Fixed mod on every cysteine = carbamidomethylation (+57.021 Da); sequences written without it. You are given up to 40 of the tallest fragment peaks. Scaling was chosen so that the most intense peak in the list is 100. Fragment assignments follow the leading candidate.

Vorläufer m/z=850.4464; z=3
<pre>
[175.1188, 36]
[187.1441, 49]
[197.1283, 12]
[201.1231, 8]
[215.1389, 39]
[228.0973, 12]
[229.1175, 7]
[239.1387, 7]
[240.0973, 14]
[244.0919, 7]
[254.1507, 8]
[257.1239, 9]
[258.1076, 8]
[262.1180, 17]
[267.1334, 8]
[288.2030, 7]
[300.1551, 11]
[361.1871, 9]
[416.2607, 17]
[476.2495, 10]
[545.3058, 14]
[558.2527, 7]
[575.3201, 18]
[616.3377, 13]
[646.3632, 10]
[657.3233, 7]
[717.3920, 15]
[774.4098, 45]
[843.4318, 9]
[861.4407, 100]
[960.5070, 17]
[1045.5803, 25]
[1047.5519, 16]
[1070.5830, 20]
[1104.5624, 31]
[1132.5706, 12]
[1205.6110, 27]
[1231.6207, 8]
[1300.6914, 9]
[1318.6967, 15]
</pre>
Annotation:
y1: 175.1188
y2: 288.2030
y3: 416.2607
y4: 545.3058
y5: 616.3377
y6: 717.3920
y7: 774.4098
y8: 861.4407
y9: 960.5070
y10: 1047.5519
y11: 1104.5624
y12: 1205.6110
y13: 1318.6967
b2: 215.1389
b4: 476.2495
b5: 575.3201
b10: 1132.5706
b11: 1231.6207
y8-H2O: 843.4318
y13-H2O: 1300.6914
b2-H2O: 197.1283
a2: 187.1441
internal EQ-H2O: 240.0973
internal QQ: 257.1239
internal EQ: 258.1076
internal FN: 262.1180
internal FNV: 361.1871
Suggested sequence: TLFNVATEQQVLTGSVSGTAEQLR
Posterior probability: 0.99
Modifications: none
Molecular formula: C109H181N31O39
Calculated monoisotopic mass: 2548.3133 Da
Mass error: +1.6 ppm
Share of listed intensity explained: 81%
Measured neutral mass: 2548.317 Da
Termini: one end was not made by the enzyme
Stretches of unproven order: T1-L2, F3-N4, A6-Q10

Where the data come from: Proteolysis was carried out with trypsin. Acquired on Q Exactive with HCD.